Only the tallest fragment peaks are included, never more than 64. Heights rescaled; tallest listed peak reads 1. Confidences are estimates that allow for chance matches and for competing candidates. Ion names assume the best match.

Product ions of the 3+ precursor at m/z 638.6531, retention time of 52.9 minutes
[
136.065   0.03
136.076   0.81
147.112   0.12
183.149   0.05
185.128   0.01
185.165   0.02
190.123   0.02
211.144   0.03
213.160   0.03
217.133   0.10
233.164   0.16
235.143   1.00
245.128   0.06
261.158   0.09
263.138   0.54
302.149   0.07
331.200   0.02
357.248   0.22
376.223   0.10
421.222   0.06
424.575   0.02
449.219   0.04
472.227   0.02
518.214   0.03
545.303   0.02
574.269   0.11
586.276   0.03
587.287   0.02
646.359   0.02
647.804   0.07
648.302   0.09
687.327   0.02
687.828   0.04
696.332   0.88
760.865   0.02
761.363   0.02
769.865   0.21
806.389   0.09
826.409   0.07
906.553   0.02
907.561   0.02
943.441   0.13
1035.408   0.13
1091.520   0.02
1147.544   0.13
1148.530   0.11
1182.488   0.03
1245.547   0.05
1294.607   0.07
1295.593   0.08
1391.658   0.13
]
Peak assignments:
m/z 147.112: y1+ +K
m/z 357.248: y3+ +PI
m/z 646.359: y6+ +TGM
m/z 806.389: y7+ +C[+57.0215]
m/z 943.441: y8+ +H
m/z 472.227: y8++
m/z 1147.544: y10+ +GF
m/z 574.269: y10++
m/z 1294.607: y11+ +F
m/z 647.804: y11++
m/z 1391.658: y12+ +P
m/z 696.332: y12++
m/z 769.865: y13++ +F
m/z 826.409: y14++ +L
m/z 263.138: b2+ +YV
m/z 376.223: b3+ +L
m/z 687.327: y12-H2O++
m/z 760.865: y13-H2O++
m/z 245.128: b2-H2O+
m/z 235.143: a2+
m/z 183.149: internal PI-CO
m/z 185.165: internal VL-CO
m/z 211.144: internal PI
m/z 213.160: internal VL
m/z 233.164: internal LF-CO
m/z 261.158: internal LF
m/z 302.149: internal PFG
m/z 449.219: internal FPFG
m/z 586.276: internal PFGFH
m/z 136.076: imm Y
m/z 648.302: y11++ isotope
m/z 761.363: y13-H2O++ isotope
Rank 1: YVLFPFGFHC[+57.0215]TGMPIK, probability 99%
Modifications: carbamidomethylation on C10
Chemical formula: C93H132N20O20S2
Monoisotopic mass: 1912.9368 Da
Explained intensity: 87%
Backbone bonds with an ion: 10 of 15
Protein match: leucine--tRNA ligase (NEZAVI_LOCUS14433, A0A9P0HPD2)
Position in protein: 81-96
Protein's organism: Nezara viridula
Precursor neutral mass: 1912.937 Da

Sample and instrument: Taxon: Nezara viridula. Conditions of this sample: material: salivary glands; sex and stage: mature female; extract: soluble protein extract, trypsin digest. Proteins were proteolysed with trypsin. Source instrument: Q Exactive Plus.